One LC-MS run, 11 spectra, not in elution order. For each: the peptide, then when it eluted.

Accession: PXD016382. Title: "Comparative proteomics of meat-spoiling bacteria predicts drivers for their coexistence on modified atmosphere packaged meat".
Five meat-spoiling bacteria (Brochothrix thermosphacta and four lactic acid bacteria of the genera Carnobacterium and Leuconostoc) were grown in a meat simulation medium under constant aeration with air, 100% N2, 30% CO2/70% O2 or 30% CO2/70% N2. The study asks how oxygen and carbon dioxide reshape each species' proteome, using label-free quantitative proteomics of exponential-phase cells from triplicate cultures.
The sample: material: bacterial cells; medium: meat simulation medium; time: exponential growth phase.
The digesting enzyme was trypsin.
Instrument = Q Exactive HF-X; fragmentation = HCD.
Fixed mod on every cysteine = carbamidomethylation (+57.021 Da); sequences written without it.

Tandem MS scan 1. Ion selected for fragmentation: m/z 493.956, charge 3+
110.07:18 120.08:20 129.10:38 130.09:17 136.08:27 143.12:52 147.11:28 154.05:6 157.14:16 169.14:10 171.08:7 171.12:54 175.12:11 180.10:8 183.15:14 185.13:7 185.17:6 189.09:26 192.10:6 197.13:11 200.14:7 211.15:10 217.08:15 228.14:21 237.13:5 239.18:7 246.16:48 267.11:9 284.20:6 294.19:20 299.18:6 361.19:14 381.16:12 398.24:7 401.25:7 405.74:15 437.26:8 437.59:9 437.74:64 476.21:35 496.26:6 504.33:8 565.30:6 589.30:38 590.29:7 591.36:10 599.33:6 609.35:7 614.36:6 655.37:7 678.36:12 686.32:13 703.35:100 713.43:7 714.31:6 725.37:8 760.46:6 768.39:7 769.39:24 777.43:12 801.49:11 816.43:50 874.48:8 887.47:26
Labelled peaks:
y1 +K: 147.11
y2 +F: 294.19
y4 +PL: 504.33
y5 +S: 591.36
y7 +PL: 801.49
y7²⁺: 401.25
y11²⁺: 655.37
b2 +GI: 171.12
y1-H2O: 129.10
y1-NH3: 130.09
a2: 143.12
int(HEN): 381.16
imm. H: 110.07
imm. F: 120.08
Proposed sequence: GIHENKPLSPLFK 0.99
Another precursor seems to contribute: VAINIDDAR (2+), giving y1 175.12, y2 246.16, b3 284.20, y3 361.19, b4 398.24, y4 476.21, y5 589.30, y6 703.35, y7 816.43, y8 887.47
RT: 39.7 min

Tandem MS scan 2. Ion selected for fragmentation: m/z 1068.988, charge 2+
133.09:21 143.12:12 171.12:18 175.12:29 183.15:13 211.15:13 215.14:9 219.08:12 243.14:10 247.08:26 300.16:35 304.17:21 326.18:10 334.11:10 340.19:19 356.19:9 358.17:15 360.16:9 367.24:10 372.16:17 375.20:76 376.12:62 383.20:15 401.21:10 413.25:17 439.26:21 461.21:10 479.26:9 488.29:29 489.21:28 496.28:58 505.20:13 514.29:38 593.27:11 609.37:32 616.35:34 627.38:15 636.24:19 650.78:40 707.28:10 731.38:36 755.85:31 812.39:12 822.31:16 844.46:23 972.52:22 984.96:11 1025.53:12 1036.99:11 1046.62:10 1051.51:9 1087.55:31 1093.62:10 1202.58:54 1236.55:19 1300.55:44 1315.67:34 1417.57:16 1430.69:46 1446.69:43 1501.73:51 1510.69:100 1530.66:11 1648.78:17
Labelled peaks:
y1 +R: 175.12
y2 +E: 304.17
y3 +A: 375.20
y4 +I: 488.29
y5 +Q: 616.35
y6 +D: 731.38
y7 +L: 844.46
y8 +Q: 972.52
y9 +D: 1087.55
y10 +D: 1202.58
y11 +L: 1315.67
y12 +D: 1430.69
y13 +A: 1501.73
y14 +M[Oxidation]: 1648.78
b2 +MD: 247.08
b3 +E: 376.12
b4 +L: 489.21
b5 +M[Oxidation]: 636.24
b6 +A: 707.28
b7 +D: 822.31
a2: 219.08
a4: 461.21
prec-CH4SO²⁺: 1036.99
int(EL-CO): 215.14
int(EL): 243.14
int(M[Oxidation]AD): 334.11
int(DEL): 358.17
int(DELM[Oxidation]): 505.20
Proposed sequence: MDELM[Oxidation]ADLDDQLDQIAER 0.99
Another precursor seems to contribute: GIEITLPLPQM[Oxidation]GYDEAMSR (2+), giving b2 171.12, b3 300.16, b4 413.25, b5 514.29, b6 627.38, y11 1300.55, y13 1510.69
RT: 58.6 min

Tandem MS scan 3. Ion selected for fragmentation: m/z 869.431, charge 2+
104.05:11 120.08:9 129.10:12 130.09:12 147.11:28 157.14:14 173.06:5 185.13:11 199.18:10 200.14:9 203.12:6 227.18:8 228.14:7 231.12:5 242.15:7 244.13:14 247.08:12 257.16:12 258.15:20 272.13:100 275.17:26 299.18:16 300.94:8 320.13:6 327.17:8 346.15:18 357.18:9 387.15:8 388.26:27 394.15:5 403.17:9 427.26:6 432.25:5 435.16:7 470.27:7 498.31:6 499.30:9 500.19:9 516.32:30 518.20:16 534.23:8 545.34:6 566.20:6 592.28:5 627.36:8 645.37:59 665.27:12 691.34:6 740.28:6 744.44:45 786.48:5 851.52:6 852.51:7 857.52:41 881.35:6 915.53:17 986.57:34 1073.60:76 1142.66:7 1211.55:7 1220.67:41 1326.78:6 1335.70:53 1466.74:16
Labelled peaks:
y1 +K: 147.11
y2 +Q: 275.17
y3 +I: 388.26
y4 +Q: 516.32
y5 +E: 645.37
y6 +V: 744.44
y7 +L: 857.52
y8 +E: 986.57
y9 +S: 1073.60
y10 +F: 1220.67
y11 +D: 1335.70
y12 +M: 1466.74
b2 +GD: 173.06
b3 +V: 272.13
b4 +M: 403.17
b5 +D: 518.20
b6 +F: 665.27
b8 +SE: 881.35
y1-H2O: 129.10
y1-NH3: 130.09
y2-H2O: 257.16
y2-NH3: 258.15
y4-H2O: 498.31
y4-NH3: 499.30
y5-H2O: 627.36
b5-H2O: 500.19
a3: 244.13
int(VM-CO): 203.12
int(VM): 231.12
int(QI): 242.15
int(MD): 247.08
int(DVM): 346.15
int(VEQ): 357.18
int(MDF): 394.15
int(LVEQ): 470.27
imm. M: 104.05
imm. F: 120.08
Proposed sequence: GDVMDFSELVEQIQK 0.99
RT: 62.1 min

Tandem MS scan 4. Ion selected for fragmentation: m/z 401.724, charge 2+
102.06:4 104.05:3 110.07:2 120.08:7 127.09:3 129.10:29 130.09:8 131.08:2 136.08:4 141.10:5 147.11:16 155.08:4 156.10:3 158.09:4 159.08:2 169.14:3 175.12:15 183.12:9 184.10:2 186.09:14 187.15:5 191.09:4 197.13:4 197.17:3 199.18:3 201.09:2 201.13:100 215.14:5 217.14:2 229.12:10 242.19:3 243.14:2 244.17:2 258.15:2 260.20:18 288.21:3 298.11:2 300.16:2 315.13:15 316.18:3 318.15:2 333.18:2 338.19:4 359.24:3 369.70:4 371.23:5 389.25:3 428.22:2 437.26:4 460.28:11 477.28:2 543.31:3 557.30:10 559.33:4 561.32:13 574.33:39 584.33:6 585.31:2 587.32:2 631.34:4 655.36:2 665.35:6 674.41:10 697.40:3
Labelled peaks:
y1 +K: 147.11
y2 +I: 260.20
y3 +E: 389.25
y4 +A: 460.28
y5 +N: 574.33
b2 +DL: 229.12
y1-H2O: 129.10
y1-NH3: 130.09
y2-H2O: 242.19
y3-H2O: 371.23
y5-NH3: 557.30
a2: 201.13
int(NA-CO): 158.09
int(NA): 186.09
int(AE): 201.09
int(EI-CO): 215.14
int(EI): 243.14
int(NAE): 315.13
imm. E: 102.06
Proposed sequence: DLNAEIK 0.99
RT: 34.5 min

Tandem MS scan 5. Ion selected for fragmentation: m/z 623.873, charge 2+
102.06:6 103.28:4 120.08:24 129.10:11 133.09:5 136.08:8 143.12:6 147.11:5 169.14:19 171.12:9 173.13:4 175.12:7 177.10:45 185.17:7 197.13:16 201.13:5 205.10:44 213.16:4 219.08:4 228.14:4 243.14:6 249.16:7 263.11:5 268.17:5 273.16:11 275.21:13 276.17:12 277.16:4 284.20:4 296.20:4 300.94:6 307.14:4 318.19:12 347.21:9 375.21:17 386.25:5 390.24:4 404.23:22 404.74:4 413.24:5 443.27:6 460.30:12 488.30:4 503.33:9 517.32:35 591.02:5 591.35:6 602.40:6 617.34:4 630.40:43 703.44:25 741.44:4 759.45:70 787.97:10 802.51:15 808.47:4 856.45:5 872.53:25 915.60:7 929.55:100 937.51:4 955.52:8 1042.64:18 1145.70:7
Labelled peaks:
y1 +R: 175.12
y2 +T: 276.17
y3 +Q: 404.23
y4 +L: 517.32
y5 +L: 630.40
y6 +E: 759.45
y7 +L: 872.53
y8 +G: 929.55
y9 +L: 1042.64
b2 +GF: 205.10
b3 +L: 318.19
b4 +G: 375.21
b5 +L: 488.30
b6 +E: 617.34
y6-H2O: 741.44
a2: 177.10
a4: 347.21
a5: 460.30
int(LG-CO): 143.12
int(LG): 171.12
int(LE): 243.14
int(LGL): 284.20
int(LGLE): 413.24
imm. E: 102.06
imm. F: 120.08
Proposed sequence: GFLGLELLQTR 0.99
Another precursor seems to contribute: VPVATGSLTELVTVLDKK (3+), giving y1 147.11, b2 197.13, y2 275.21, b3 296.20, y3 390.24, y4 503.33, y5 602.40, y6 703.44, y7 802.51, y8 915.60, b10 955.52
RT: 61.4 min

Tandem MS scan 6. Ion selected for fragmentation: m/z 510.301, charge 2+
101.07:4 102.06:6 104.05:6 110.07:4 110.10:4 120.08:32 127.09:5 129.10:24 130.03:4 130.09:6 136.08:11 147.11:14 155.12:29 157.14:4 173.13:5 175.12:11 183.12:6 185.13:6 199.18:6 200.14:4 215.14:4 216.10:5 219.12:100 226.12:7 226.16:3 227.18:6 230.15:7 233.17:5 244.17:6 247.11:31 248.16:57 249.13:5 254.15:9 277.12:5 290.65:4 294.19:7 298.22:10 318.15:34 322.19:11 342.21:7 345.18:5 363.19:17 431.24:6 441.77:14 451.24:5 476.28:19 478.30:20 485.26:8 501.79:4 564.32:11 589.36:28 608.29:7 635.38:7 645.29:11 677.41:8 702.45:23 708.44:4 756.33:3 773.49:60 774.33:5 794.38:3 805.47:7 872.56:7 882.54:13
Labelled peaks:
y1 +K: 147.11
y2 +T: 248.16
y3 +D: 363.19
y4 +L: 476.28
y5 +L: 589.36
y6 +I: 702.45
y7 +A: 773.49
y8 +V: 872.56
b2 +M[Oxidation]V: 247.11
b3 +A: 318.15
b4 +I: 431.24
y1-H2O: 129.10
y1-NH3: 130.09
y2-H2O: 230.15
y3-H2O: 345.18
b2-CH4SO: 183.12
b3-CH4SO: 254.15
b7-CH4SO: 708.44
a2: 219.12
prec-CH4SO²⁺: 478.30
prec-NH3²⁺: 501.79
int(AI-CO): 157.14
int(AI): 185.13
int(IL-CO): 199.18
int(IL): 227.18
int(AIL): 298.22
int(LLD): 342.21
imm. M: 104.05
Proposed sequence: M[Oxidation]VAILLDTK 0.99
Another precursor seems to contribute: TNQLLEFR (2+), giving y1 175.12, b2 216.10, y2 322.19, y3 451.24, y4 564.32, y5 677.41, y6 805.47
RT: 46.5 min

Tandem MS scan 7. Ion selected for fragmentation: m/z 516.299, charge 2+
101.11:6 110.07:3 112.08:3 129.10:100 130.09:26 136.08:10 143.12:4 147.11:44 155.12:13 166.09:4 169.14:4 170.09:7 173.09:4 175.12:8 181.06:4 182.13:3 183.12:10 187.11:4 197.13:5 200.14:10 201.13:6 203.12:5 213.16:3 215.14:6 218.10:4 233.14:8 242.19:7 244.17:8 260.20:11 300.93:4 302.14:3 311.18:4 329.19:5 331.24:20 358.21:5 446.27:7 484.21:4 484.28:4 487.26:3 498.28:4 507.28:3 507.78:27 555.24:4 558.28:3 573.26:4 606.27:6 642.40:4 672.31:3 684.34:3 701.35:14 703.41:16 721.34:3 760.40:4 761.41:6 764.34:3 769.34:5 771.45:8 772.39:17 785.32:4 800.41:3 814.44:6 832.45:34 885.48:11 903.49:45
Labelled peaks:
y1 +K: 147.11
y2 +L: 260.20
y3 +A: 331.24
y4 +D: 446.27
y7 +GSL: 703.41
y8 +E: 832.45
y9 +A: 903.49
b2 +KA: 200.14
b3 +E: 329.19
b7: 701.35
b8 +A: 772.39
b9 +L: 885.48
y1-H2O: 129.10
y1-NH3: 130.09
y2-H2O: 242.19
y8-H2O: 814.44
b2-H2O: 182.13
b2-NH3: 183.12
b3-H2O: 311.18
a1: 101.11
prec-NH3²⁺: 507.78
int(SL): 201.13
Proposed sequence: KAEGSLDALK 0.99
RT: 31.1 min

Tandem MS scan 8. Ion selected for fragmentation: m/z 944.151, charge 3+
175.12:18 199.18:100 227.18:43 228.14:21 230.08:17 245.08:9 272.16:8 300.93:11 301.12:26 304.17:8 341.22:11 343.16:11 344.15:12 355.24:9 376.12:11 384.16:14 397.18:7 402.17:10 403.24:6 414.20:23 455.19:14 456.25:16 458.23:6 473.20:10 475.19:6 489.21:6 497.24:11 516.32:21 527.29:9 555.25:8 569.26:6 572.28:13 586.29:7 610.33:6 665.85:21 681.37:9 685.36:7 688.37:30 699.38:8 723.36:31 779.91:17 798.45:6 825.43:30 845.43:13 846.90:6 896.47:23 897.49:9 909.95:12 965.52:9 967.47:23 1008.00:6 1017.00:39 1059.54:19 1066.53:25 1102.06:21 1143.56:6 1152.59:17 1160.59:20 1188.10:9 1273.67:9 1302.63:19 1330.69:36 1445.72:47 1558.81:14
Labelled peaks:
y1 +R: 175.12
y2 +E: 304.17
y3 +V: 403.24
y4 +L: 516.32
y6 +GD: 688.37
y7 +H: 825.43
y8 +A: 896.47
y9 +Y: 1059.54
y10 +T: 1160.59
y11 +L: 1273.67
y12 +G: 1330.69
y12²⁺: 665.85
y13 +D: 1445.72
y13²⁺: 723.36
y14 +L: 1558.81
y14²⁺: 779.91
y15²⁺ +M: 845.43
y16²⁺ +E: 909.95
y17²⁺ +D: 967.47
y18²⁺ +V: 1017.00
y19²⁺ +V: 1066.53
y20²⁺ +A: 1102.06
y21²⁺ +T: 1152.59
y22²⁺ +A: 1188.10
y24²⁺ +ND: 1302.63
b2 +II: 227.18
b3 +N: 341.22
b4 +D: 456.25
b5 +A: 527.29
b7 +TA: 699.38
b8 +V: 798.45
y10-NH3: 1143.56
y18-H2O²⁺: 1008.00
b6-H2O: 610.33
b7-H2O: 681.37
a2: 199.18
int(IN): 228.14
int(ND): 230.08
int(DE): 245.08
int(TAV): 272.16
int(NDA): 301.12
int(IND): 343.16
int(VDE): 344.15
int(DEM): 376.12
int(NDAT): 402.17
int(INDA): 414.20
int(VDEM): 475.19
int(DEML): 489.21
Proposed sequence: IINDATAVVDEMLDGLTYAHGDLVER 0.99
RT: 60.6 min

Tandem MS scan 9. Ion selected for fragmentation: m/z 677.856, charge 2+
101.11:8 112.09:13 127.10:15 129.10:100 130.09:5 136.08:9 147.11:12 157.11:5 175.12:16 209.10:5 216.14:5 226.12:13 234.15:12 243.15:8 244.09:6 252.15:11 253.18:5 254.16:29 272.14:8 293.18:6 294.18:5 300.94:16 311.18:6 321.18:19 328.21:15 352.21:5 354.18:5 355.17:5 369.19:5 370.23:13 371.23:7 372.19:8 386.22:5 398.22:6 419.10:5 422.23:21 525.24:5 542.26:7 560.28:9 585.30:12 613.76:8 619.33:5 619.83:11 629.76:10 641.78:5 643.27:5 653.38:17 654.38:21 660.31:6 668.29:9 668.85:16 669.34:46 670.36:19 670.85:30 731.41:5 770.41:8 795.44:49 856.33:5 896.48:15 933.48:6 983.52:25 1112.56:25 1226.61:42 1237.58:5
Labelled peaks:
y1 +K: 147.11
y2 +S: 234.15
y3 +S: 321.18
y4 +T: 422.23
y5 +Y: 585.30
y7 +PL: 795.44
y7²⁺: 398.22
y8 +T: 896.48
y9 +S: 983.52
y10 +E: 1112.56
y11 +N: 1226.61
b2 +KN: 243.15
b3 +E: 372.19
b5 +ST: 560.28
b7 +PL: 770.41
b8 +Y: 933.48
y1-H2O: 129.10
y1-NH3: 130.09
y2-H2O: 216.14
b2-NH3: 226.12
b3-H2O: 354.18
b3-NH3: 355.17
b5-H2O: 542.26
a1: 101.11
prec-H2O²⁺: 668.85
prec-NH3²⁺: 669.34
int(NE): 244.09
imm. Y: 136.08
Proposed sequence: KNESTPLYTSSK 0.99
RT: 27.1 min

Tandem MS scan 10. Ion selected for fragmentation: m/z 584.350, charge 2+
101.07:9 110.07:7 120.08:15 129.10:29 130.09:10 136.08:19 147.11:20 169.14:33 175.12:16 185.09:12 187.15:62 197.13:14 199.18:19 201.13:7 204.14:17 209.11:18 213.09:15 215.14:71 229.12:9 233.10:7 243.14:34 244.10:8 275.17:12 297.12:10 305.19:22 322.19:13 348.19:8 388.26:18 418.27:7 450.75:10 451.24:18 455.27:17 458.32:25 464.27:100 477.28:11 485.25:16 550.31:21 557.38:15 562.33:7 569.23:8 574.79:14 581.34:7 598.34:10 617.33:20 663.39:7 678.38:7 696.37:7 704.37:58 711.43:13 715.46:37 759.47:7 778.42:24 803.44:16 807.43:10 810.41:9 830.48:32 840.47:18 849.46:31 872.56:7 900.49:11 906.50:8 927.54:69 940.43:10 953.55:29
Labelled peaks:
y1 +K: 147.11
y2 +G: 204.14
y4 +SG: 348.19
y5 +H: 485.25
y6 +I: 598.34
y7 +L: 711.43
y8 +E: 840.47
y9 +I: 953.55
y9²⁺: 477.28
b2 +TI: 215.14
y1-H2O: 129.10
y1-NH3: 130.09
b2-H2O: 197.13
a2: 187.15
imm. H: 110.07
Proposed sequence: TIIELIHSGGK 0.99
Another precursor seems to contribute: IEPDGTVGLIR (2+), giving y1 175.12, b2 243.14, y4 458.32, y5 557.38, y7 715.46, y8 830.48, y9 927.54
RT: 45.2 min

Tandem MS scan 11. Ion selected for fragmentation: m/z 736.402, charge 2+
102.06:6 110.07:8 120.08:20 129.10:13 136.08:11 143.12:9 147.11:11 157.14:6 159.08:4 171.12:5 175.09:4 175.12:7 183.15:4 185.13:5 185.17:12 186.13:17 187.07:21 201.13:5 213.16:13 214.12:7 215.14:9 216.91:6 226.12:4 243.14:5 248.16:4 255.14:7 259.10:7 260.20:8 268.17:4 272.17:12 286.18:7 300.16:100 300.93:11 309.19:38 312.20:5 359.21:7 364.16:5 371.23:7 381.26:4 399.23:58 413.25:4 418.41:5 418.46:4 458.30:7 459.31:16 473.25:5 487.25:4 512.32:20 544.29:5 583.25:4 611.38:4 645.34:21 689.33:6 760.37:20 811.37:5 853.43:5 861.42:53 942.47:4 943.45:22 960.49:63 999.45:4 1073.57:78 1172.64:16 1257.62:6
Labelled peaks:
y1 +R: 175.12
y3 +SP: 359.21
y4 +N: 473.25
y5 +A: 544.29
y6 +T: 645.34
y7 +D: 760.37
y8 +T: 861.42
y9 +V: 960.49
y10 +I: 1073.57
y11 +V: 1172.64
b2 +DA: 187.07
b3 +L: 300.16
b4 +V: 399.23
b5 +I: 512.32
b6 +V: 611.38
y9-H2O: 942.47
y9-NH3: 943.45
a2: 159.08
a3: 272.17
a4: 371.23
int(AL-CO): 157.14
int(AL): 185.13
int(LV-CO): 185.17
int(VT): 201.13
int(LV): 213.16
Proposed sequence: DALVIVTDTANSPR 0.99
RT: 47.4 min